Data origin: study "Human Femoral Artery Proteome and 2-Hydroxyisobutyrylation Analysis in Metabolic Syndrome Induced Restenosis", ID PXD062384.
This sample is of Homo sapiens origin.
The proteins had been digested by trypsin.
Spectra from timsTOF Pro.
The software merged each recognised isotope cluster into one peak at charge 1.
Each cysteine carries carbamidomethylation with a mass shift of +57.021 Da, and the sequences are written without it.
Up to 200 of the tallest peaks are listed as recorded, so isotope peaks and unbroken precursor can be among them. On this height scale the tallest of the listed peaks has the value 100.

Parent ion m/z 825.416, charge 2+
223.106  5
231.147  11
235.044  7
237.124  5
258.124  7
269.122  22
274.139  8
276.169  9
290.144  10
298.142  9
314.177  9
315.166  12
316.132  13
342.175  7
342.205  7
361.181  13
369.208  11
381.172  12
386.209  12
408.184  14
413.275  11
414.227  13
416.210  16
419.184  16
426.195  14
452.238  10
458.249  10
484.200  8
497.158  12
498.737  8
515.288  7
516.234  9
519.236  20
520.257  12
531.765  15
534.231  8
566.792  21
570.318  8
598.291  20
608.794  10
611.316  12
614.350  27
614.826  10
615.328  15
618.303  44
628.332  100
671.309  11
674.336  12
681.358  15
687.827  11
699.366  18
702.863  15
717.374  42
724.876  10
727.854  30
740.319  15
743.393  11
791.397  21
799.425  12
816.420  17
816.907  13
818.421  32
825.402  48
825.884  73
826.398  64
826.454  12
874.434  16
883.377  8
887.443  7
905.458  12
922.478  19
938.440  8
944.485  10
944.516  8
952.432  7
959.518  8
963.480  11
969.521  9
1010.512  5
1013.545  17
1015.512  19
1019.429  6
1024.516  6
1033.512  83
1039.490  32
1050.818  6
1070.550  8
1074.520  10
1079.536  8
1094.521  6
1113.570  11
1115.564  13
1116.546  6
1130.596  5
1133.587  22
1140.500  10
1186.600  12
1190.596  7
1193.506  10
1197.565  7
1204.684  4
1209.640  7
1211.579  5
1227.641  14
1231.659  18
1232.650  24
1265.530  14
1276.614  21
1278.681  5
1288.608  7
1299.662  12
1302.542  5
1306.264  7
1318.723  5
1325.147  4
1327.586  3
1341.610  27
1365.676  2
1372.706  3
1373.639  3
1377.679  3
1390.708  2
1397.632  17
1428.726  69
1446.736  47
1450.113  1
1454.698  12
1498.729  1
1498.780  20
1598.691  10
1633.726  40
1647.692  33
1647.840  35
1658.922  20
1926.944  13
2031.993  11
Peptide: FAHYVVTSQVVNTAN
Confidence: confident, 99%
Lower-ranked matches: -
Formula: C74H112N20O23
Calculated monoisotopic mass: 1648.8209 Da
Backbone bonds with an ion: 9 of 14
Protein match: Inter-alpha-trypsin inhibitor heavy chain H1 (ITIH1, P19827)
Taxon: Homo sapiens
Specificity: one end was not made by the enzyme
Stretches of unproven order: F1-Y4, N12-T13, A14-N15
Peaks accounted for:
y4 419.184
b4 519.236
b5 618.303
b6 717.374
b7 818.421
b8 905.458
b9 1033.512
b10^2 566.792
b11 1231.659
b13 1446.736
b6-H2O 699.366
b8-H2O 887.443
b9-H2O 1015.512
b10-NH3 1115.564
b13-H2O 1428.726
precursor-H2O^2 816.420
precursor-NH3^2 816.907
internal-SQV 315.166